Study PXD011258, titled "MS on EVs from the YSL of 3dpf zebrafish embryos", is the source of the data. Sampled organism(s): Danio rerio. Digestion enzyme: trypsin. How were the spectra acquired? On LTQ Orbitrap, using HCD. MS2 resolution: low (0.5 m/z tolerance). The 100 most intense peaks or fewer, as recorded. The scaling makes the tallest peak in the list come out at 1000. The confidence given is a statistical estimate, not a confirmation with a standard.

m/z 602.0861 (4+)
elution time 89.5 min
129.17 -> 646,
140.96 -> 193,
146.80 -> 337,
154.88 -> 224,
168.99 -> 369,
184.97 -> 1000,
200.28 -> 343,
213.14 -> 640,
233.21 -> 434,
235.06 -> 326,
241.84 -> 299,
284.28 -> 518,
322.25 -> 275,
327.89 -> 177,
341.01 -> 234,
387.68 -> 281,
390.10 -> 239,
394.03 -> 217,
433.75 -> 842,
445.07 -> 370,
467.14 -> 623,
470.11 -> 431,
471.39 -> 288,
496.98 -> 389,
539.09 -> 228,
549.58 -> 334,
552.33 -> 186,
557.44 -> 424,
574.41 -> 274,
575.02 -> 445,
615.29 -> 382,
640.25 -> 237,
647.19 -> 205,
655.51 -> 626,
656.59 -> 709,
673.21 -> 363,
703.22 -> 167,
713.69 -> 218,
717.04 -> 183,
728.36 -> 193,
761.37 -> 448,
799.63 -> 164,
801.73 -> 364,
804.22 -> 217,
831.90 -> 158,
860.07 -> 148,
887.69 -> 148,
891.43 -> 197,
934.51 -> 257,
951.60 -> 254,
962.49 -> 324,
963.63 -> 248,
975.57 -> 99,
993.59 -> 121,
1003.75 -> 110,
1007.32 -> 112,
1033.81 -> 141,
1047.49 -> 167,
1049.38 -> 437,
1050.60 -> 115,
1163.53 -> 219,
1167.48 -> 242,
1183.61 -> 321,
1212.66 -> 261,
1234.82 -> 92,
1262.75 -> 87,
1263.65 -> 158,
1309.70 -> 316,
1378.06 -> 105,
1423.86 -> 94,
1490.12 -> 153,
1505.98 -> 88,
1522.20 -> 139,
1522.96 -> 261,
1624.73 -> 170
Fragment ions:
m/z 146.80: y1
m/z 615.29: y5
m/z 728.36: y6
m/z 962.49: y8
m/z 1049.38: y9
m/z 1212.66: y10
m/z 1309.70: y11
m/z 655.51: y11++
m/z 761.37: y13++
m/z 213.14: b2
m/z 322.25: b6++
m/z 129.17: y1-H2O
m/z 184.97: a2
m/z 963.63: y8 isotope
Match: VLDPAFKIPDPYSPHIQNLLK
Probability: 99%
Modified residues: none | Formula: C114H177N27O30 | Protein match: Laminin subunit beta-1b precursor (lamb1b, F1REL9) | Position in protein: 206-226 | Organism: Danio rerio | Measured neutral mass: 2404.315 Da | Order taken from the database: V1-L2, D3-F6, K7-I8, P9-D10, P14-H15, Q17-L20